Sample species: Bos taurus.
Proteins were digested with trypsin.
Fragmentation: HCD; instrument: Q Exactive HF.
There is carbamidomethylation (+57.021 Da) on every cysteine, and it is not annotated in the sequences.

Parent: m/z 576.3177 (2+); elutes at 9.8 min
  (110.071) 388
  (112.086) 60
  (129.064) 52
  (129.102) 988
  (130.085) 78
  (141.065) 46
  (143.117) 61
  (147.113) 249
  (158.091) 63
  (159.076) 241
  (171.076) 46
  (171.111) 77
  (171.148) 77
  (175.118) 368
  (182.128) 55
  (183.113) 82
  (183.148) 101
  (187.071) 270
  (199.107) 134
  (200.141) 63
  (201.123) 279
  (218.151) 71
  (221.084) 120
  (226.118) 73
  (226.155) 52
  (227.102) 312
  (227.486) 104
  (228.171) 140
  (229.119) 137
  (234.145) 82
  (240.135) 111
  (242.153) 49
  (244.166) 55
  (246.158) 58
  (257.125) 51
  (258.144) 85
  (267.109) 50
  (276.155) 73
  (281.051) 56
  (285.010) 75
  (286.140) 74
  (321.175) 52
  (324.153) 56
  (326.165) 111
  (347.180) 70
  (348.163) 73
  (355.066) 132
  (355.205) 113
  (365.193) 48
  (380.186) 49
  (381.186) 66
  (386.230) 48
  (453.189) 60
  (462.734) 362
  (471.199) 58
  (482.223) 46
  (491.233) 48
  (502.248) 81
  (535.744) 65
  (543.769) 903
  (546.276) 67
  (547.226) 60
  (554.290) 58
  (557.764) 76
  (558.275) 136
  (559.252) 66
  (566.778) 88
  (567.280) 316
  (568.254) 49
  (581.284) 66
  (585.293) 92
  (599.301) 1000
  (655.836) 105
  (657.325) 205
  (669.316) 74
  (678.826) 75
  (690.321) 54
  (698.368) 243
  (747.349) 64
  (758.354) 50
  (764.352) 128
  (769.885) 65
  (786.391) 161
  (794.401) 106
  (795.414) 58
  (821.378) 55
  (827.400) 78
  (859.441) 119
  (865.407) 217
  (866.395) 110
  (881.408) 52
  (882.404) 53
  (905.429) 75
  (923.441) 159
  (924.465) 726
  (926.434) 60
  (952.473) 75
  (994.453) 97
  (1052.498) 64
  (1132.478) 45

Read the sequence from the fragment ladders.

The precursor at m/z 576.3177, charge 2+, has a neutral mass of 1150.621 Da.

The y series is read from the C-terminus and starts from water plus a proton (19.018):
y1 147.113: +128.095 = K
y2 276.155: +129.042 = E
y4 502.248: +226.093 = maybe E + P; order not shown
y5 599.301: +97.053 = P
y6 698.368: +99.067 = V
y7 827.400: +129.032 = E
y8 924.465: +97.065 = P
Remainder from the last y ion to MH+: 227.16 = maybe K + V; order not shown

Result: <gap 227.16>PEVP<gap 226.093>EK, incomplete where a mass is shown.

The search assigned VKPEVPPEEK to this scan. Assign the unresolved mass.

- VK: calculated 227.163, observed 227.16
- PE: calculated 226.095, observed 226.093
Calculated mass 1150.623 Da; observed 1150.621 Da.

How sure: confident
Interpreted peaks: 129.102 y1-H2O, 130.085 y1-NH3, 147.113 y1, 228.171 b2, 258.144 y2-H2O, 276.155 y2, 324.153 internal-PPE, 462.734 y8^2+, 502.248 y4, 581.284 y5-H2O, 599.301 y5, 698.368 y6, 827.400 y7, 859.441 b8-NH3, 924.465 y8